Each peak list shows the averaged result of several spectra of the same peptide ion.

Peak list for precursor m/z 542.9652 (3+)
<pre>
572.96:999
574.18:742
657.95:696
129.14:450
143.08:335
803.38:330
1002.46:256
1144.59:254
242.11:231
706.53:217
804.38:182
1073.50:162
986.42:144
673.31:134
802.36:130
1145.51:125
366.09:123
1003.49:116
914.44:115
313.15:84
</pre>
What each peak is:
- 129.14: y1-H2O
- 242.11: b6++
- 313.15: b4
- 366.09: b5-H2O
- 572.96: y12++
- 657.95: y14++
- 706.53: y15++
- 803.38: y8
- 804.38: y8 isotope
- 914.44: y9-NH3
- 1002.46: y10
- 1003.49: y10 isotope
- 1073.50: y11
- 1144.59: y12
- 1145.51: y12 isotope
Candidate peptides:
  SAGPAVAAAQTKPSVSGK (high, 90%)
Modifications: none
Monoisotopic mass: 1625.8737 Da

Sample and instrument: Source organism: Zea mays. The technique used to fragment the peptides was HCD. MS2 resolution: low (0.5 m/z tolerance).